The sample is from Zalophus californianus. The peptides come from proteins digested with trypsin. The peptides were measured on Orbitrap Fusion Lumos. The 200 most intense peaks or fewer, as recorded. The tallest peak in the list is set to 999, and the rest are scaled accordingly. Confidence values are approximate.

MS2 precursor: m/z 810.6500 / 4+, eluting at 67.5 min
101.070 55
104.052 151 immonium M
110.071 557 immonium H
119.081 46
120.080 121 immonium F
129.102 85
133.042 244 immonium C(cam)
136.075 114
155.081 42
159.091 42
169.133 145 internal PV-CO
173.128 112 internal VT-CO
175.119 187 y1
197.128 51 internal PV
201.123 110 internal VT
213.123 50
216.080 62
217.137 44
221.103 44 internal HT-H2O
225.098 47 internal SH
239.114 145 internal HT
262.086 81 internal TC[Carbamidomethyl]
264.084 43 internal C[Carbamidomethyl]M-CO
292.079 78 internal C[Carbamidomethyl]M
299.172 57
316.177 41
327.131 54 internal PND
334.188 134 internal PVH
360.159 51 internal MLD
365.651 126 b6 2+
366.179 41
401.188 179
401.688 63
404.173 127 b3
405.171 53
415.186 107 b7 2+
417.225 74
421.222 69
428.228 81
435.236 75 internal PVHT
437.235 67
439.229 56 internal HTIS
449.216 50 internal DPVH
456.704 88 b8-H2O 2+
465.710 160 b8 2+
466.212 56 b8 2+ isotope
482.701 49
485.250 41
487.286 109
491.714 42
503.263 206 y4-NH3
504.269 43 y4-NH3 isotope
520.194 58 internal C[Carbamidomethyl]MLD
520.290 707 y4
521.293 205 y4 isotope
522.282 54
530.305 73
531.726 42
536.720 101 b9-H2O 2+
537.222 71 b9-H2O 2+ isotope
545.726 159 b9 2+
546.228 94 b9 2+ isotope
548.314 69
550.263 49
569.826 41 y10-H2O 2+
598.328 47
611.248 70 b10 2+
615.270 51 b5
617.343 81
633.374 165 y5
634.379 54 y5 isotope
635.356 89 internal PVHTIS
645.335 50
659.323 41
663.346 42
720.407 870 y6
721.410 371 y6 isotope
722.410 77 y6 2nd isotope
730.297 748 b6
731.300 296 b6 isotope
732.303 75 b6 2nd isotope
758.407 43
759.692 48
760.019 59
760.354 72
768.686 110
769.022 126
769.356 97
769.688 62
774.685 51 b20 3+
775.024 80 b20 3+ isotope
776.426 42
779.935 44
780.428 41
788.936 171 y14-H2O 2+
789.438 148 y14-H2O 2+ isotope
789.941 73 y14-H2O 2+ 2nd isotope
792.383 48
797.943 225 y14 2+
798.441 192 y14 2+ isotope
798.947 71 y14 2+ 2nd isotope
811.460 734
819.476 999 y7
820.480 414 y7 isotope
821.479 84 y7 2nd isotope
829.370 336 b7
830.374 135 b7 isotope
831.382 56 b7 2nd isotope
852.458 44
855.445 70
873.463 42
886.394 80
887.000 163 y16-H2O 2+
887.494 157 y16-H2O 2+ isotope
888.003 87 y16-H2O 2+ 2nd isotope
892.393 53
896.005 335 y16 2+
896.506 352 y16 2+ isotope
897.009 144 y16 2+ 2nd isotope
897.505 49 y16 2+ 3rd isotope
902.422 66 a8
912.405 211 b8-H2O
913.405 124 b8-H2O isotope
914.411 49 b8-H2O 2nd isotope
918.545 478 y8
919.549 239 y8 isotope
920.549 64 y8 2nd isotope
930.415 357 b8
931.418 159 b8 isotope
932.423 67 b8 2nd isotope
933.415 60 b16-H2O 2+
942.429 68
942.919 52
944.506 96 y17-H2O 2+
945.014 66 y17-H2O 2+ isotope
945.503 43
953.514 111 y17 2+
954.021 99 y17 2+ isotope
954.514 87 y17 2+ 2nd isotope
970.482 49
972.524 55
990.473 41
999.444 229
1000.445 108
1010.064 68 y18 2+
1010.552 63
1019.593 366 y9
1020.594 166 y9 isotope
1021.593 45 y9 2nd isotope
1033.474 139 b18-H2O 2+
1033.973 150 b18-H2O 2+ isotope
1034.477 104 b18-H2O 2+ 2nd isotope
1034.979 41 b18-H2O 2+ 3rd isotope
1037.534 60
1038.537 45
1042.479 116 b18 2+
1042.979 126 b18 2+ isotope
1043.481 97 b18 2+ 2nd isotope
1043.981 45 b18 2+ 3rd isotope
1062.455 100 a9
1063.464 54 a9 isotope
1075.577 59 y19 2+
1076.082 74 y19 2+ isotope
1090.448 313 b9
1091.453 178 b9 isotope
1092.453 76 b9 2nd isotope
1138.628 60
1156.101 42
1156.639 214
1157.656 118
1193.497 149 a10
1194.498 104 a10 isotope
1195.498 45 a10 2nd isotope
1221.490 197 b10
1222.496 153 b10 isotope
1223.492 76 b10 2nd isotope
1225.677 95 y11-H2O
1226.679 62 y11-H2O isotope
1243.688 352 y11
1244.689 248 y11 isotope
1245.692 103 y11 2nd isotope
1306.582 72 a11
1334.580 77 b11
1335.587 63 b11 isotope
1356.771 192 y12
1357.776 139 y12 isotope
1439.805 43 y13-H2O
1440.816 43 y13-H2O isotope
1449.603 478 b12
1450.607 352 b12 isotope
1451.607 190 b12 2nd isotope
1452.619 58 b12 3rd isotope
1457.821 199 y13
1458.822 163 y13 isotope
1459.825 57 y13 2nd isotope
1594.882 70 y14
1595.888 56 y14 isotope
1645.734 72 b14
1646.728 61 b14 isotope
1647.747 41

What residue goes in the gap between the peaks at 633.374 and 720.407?
Between the peaks lies a gap of 87.033, matching serine (S), for which the residue mass is 87.032.

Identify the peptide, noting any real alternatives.
SC[Carbamidomethyl]RPNDVTC[Carbamidomethyl]MLDPVHTISHTVVSLPTFR
Probability correct: 99%

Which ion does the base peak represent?
It is y7 at m/z 819.476: the last 7 residues (VSLPTFR), charge 1+.

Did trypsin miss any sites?
It has none.

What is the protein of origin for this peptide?
Fibulin-1 (FBLN1, A0A6J2D6K3), residues 582 to 609.